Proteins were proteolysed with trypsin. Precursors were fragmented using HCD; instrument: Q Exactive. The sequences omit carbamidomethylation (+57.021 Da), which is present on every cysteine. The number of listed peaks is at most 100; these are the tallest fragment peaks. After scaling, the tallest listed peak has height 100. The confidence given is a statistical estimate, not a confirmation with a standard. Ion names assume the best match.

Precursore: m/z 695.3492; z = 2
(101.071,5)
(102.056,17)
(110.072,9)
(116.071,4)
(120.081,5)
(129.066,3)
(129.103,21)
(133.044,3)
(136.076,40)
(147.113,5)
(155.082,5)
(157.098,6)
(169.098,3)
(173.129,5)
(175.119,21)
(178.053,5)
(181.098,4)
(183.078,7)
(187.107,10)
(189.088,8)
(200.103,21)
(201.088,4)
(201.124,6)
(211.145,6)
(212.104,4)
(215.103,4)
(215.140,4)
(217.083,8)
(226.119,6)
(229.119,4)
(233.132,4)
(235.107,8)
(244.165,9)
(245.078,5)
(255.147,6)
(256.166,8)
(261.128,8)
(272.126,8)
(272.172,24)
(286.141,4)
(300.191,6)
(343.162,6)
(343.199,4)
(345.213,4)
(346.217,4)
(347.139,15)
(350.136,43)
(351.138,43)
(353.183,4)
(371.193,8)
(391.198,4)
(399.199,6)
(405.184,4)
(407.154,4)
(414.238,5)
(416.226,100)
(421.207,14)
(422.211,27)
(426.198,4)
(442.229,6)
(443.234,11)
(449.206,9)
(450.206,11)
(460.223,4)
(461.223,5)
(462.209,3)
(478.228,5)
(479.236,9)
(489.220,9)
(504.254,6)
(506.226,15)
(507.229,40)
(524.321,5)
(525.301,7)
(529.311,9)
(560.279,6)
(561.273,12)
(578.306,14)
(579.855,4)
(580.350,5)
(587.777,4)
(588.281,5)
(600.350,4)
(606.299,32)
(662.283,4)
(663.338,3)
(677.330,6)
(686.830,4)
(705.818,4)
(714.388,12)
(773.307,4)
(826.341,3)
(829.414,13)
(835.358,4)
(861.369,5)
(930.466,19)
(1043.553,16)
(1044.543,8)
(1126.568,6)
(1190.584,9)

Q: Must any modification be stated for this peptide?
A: Yes, the peptide carries oxidation on M3.

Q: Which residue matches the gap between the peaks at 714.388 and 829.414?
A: Gap 115.026: aspartate (D), residue mass 115.027.

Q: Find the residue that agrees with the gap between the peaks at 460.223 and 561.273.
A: The separation is 101.050, consistent with threonine (T) at residue mass 101.048.

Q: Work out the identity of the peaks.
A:
y1: 175.119
y4: 416.226
y5: 529.311
y6: 600.350
y7: 714.388
y8: 829.414
y9: 930.466
y10: 1043.553
y11: 1190.584
b2: 200.103
b3: 347.139
b4: 460.223
b5: 561.273
y4-NH3: 399.199
b2-NH3: 183.078
b7-NH3: 773.307
precursor-NH3(2+): 686.830
Imm-Q: 101.071

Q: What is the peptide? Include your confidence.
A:
  AQM(ox)LTDNAIPGSR [0.99]

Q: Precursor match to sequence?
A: The deviation from the calculated m/z of 695.3432 is +8.7 ppm.

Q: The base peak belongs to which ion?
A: The peak at m/z 416.226 comes from y4, that is, the last 4 residues (PGSR), charge 1+.

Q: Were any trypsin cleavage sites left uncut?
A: No.

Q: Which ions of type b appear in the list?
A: b2, b3, b4 and b5.